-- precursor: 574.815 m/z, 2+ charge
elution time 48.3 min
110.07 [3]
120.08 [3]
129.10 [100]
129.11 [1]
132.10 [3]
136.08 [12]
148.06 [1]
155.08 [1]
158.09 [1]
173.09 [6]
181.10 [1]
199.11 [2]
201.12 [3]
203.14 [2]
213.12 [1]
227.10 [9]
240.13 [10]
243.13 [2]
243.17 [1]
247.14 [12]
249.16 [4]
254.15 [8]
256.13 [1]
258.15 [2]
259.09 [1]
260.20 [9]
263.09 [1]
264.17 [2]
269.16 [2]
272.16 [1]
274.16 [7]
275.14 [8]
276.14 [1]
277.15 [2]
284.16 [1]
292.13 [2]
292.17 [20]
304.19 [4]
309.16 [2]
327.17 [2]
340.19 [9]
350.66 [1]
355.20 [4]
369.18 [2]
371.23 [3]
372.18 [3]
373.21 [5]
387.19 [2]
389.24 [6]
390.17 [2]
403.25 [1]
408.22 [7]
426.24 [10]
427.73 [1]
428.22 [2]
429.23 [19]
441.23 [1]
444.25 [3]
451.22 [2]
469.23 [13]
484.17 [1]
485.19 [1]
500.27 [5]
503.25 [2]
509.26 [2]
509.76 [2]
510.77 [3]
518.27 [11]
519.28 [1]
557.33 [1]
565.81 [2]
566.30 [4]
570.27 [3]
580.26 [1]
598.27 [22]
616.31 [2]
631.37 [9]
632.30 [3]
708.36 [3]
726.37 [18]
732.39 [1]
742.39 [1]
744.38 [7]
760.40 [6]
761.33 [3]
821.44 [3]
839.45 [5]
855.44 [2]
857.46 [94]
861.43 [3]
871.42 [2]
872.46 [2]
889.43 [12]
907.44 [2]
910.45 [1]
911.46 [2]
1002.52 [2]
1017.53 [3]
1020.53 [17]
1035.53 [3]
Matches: {"KYPEIEEKL": "secure"}
Modifications: none | Calculated mass: 1147.6125 Da | Precursor neutral mass: 1147.615 Da | Stretches of unproven order: P3-E4, I5-E6
Peak annotations: y1 = 132.10, immonium Y = 136.08, internal-PE-CO = 199.11, internal-PE = 227.10, internal-EK-H2O = 240.13, internal-EI = 243.13, y2-NH3 = 243.17, internal-EK = 258.15, internal-EE = 259.09, y2 = 260.20, a2 = 264.17, b2-H2O = 274.16, b2-NH3 = 275.14, b2 = 292.17, internal-PEI = 340.19, internal-EEK-H2O = 369.18, y3-H2O = 371.23, internal-EIE = 372.18, internal-EEK = 387.19, y3 = 389.24, internal-YPE = 390.17, y7++ = 429.23, internal-PEIE = 469.23, y4-H2O = 500.27, internal-YPEI = 503.25, y8++ = 510.77, prec-H2O++ = 565.81, prec-NH3++ = 566.30, internal-PEIEE = 598.27, y5 = 631.37, internal-PEIEEK = 726.37, y6-H2O = 742.39, y7-H2O = 839.45, y7 = 857.46, a7 = 861.43, b7-H2O = 871.42, b7 = 889.43, y8-H2O = 1002.52, b8 = 1017.53, y8 = 1020.53

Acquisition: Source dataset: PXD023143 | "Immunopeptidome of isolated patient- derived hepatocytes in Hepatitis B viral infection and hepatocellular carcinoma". The sample under study is from Homo sapiens. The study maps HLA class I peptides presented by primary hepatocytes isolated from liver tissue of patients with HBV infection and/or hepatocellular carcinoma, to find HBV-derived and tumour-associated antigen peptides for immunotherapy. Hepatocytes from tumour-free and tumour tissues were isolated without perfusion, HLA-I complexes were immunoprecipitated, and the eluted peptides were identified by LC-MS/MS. Sample details: extract: HLA-I bound peptides (immunoprecipitation). There was no protease digestion in this experiment. Instrument: Orbitrap Fusion Lumos, HCD.